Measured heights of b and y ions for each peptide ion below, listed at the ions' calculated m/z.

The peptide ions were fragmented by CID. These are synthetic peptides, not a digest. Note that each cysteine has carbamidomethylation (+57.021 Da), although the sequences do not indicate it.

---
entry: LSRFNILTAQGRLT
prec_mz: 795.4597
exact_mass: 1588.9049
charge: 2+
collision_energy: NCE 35
ms2:
  357.224: 7  # b3
  446.272: 5  # y4
  504.293: 1  # b4
  508.798: 1  # b9^2+
  572.827: 2  # b10^2+
  574.331: 5  # y5
  601.338: 4  # b11^2+
  618.336: 5  # b5
  645.368: 11  # y6
  679.389: 100  # b12^2+
  695.402: 7  # y12^2+
  731.420: 11  # b6
  735.931: 20  # b13^2+
  738.918: 5  # y13^2+
  746.416: 22  # y7
  844.504: 18  # b7
  859.500: 27  # y8
  945.552: 10  # b8
  972.584: 12  # y9
  1016.589: 11  # b9
  1086.627: 12  # y10
  1144.647: 10  # b10
  1201.669: 4  # b11
  1233.695: 20  # y11

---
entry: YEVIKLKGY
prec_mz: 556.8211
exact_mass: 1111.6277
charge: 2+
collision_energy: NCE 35
ms2:
  182.081: 4  # y1
  239.103: 15  # y2
  293.113: 99  # b2
  361.234: 1  # y6^2+
  367.198: 15  # y3
  392.182: 38  # b3
  410.768: 48  # y7^2+
  437.773: 5  # b7^2+
  466.284: 22  # b8^2+
  475.289: 28  # y8^2+
  480.282: 24  # y4
  505.266: 9  # b4
  608.377: 53  # y5
  633.361: 3  # b5
  721.461: 69  # y6
  746.445: 17  # b6
  820.529: 100  # y7
  874.540: 17  # b7
  931.561: 4  # b8
  949.572: 8  # y8

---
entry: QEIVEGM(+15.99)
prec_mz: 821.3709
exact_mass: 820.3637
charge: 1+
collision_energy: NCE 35
ms2:
  258.108: 4  # b2
  352.117: 33  # y3
  371.193: 25  # b3
  451.186: 100  # y4
  470.261: 62  # b4
  564.270: 39  # y5
  599.304: 56  # b5
  656.325: 30  # b6

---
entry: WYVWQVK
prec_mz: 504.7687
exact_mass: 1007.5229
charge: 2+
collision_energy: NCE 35
ms2:
  147.113: 3  # y1
  246.181: 7  # y2
  350.150: 38  # b2
  374.240: 6  # y3
  449.218: 14  # b3
  560.319: 34  # y4
  635.298: 2  # b4
  659.388: 100  # y5
  763.356: 2  # b5
  822.451: 13  # y6
  862.425: 8  # b6

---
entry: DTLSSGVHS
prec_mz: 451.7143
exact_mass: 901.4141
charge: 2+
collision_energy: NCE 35
ms2:
  217.082: 30  # b2
  243.109: 10  # y2
  330.166: 16  # b3
  342.177: 3  # y3
  343.677: 16  # y7^2+
  394.201: 3  # y8^2+
  399.199: 37  # y4
  417.198: 24  # b4
  486.231: 44  # y5
  504.230: 3  # b5
  561.251: 3  # b6
  573.263: 100  # y6
  660.320: 7  # b7
  686.347: 63  # y7
  797.379: 2  # b8

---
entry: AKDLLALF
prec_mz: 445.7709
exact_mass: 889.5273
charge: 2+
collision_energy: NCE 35
ms2:
  166.086: 39  # y1
  279.170: 17  # y2
  350.207: 10  # y3
  363.231: 11  # b7^2+
  428.250: 5  # b4
  463.292: 3  # y4
  541.334: 15  # b5
  612.372: 27  # b6
  725.456: 100  # b7

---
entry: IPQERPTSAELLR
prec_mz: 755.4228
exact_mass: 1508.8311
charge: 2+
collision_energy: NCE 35
ms2:
  288.203: 3  # y2
  339.203: 2  # b3
  401.287: 34  # y3
  411.727: 3  # b7^2+
  443.753: 2  # y8^2+
  468.245: 5  # b4
  521.804: 61  # y9^2+
  530.330: 3  # y4
  555.283: 33  # b10^2+
  586.325: 13  # y10^2+
  601.367: 7  # y5
  611.825: 18  # b11^2+
  624.346: 33  # b5
  650.354: 11  # y11^2+
  668.367: 7  # b12^2+
  688.399: 11  # y6
  698.881: 30  # y12^2+
  789.446: 5  # y7
  822.447: 3  # b7
  886.499: 100  # y8
  909.479: 3  # b8
  980.516: 8  # b9
  1042.600: 3  # y9
  1109.559: 64  # b10
  1171.643: 2  # y10
  1222.643: 20  # b11
  1335.727: 46  # b12

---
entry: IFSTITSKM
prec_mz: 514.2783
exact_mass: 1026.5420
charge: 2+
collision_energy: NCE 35
ms2:
  150.058: 3  # y1
  233.620: 34  # y4^2+
  261.160: 33  # b2
  278.153: 3  # y2
  348.192: 6  # b3
  365.185: 7  # y3
  384.202: 3  # y7^2+
  439.753: 14  # b8^2+
  449.239: 4  # b4
  457.736: 1  # y8^2+
  466.233: 23  # y4
  562.324: 13  # b5
  579.317: 8  # y5
  663.371: 4  # b6
  680.365: 10  # y6
  750.403: 6  # b7
  767.397: 100  # y7
  878.498: 30  # b8
  914.465: 7  # y8

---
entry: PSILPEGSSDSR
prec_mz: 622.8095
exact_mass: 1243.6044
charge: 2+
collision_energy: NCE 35
ms2:
  185.092: 2  # b2
  262.151: 8  # y2
  298.176: 17  # b3
  411.260: 21  # b4
  417.683: 3  # y8^2+
  474.225: 1  # y9^2+
  508.313: 1  # b5
  608.263: 4  # y6
  637.356: 1  # b6
  737.306: 2  # y7
  834.359: 100  # y8
  947.443: 13  # y9
  983.468: 13  # b10
  1060.527: 4  # y10
  1147.559: 1  # y11

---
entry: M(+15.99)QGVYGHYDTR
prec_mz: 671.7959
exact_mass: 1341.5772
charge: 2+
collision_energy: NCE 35
ms2:
  276.167: 61  # y2
  333.123: 8  # b3
  391.194: 3  # y3
  432.191: 10  # b4
  456.204: 1  # y7^2+
  534.249: 5  # y9^2+
  554.257: 10  # y4
  595.254: 5  # b5
  598.278: 1  # y10^2+
  691.316: 7  # y5
  748.337: 24  # y6
  789.335: 8  # b7
  911.401: 42  # y7
  952.398: 4  # b8
  1010.469: 6  # y8
  1067.425: 100  # b9
  1168.473: 2  # b10

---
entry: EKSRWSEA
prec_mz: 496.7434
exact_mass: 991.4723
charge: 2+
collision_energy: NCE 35
ms2:
  219.098: 9  # y2
  368.175: 24  # y6^2+
  387.698: 30  # b6^2+
  452.220: 100  # b7^2+
  735.342: 7  # y6
  774.389: 18  # b6
  903.432: 4  # b7